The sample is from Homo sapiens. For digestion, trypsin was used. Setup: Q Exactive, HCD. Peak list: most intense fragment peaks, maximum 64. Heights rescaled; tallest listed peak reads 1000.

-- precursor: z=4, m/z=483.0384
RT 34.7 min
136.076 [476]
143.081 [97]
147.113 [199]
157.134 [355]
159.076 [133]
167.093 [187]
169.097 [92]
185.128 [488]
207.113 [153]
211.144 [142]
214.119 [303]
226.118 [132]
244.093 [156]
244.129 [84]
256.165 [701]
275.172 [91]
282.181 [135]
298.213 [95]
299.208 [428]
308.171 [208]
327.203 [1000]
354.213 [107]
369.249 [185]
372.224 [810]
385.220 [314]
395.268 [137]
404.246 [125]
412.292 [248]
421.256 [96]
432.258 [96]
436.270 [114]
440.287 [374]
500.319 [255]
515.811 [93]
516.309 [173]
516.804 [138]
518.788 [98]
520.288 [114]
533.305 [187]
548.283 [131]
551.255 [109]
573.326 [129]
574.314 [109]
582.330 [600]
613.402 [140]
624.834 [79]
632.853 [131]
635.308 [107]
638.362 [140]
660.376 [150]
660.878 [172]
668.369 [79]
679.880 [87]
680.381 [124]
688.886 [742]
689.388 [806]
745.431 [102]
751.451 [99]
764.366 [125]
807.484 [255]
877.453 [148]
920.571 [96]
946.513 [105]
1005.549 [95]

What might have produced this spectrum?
{"LAAAILGGVDQIH[Carbamidomethyl]IKPGAK": "fairly confident, 90%"}

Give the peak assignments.
int. AA 143.081, y1+ 147.113, a2+ 157.134, b2+ 185.128, int. AAA 214.119, int. PGA 226.118, int. DQ 244.093, b3+ 256.165, y3+ 275.172, int. AIL 298.213, a4+ 299.208, int. IH[Carbamidomethyl] 308.171, b4+ 327.203, y4-H2O+ 354.213, int. AAIL 369.249, y4+ 372.224, y7++ 404.246, a5+ 412.292, int. IH[Carbamidomethyl]I 421.256, int. H[Carbamidomethyl]IK 436.270, b5+ 440.287, y5+ 500.319, y9-NH3++ 516.309, int. DQIH[Carbamidomethyl] 551.255, y10-H2O++ 573.326, y10++ 582.330, y6+ 613.402, y12++ 660.376, y12++ isotope 660.878, y13-H2O++ 679.880, y13-H2O++ isotope 680.381, y13++ 688.886, y13++ isotope 689.388, y14++ 745.431, y7+ 807.484, y8+ 920.571

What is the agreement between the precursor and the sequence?
The expected m/z is 483.0375, making the error +1.9 ppm.

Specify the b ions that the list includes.
b2, b3, b4 and b5.

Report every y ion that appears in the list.
y1, y3, y4, y5, y6, y7, y8, y10, y12, y13 and y14.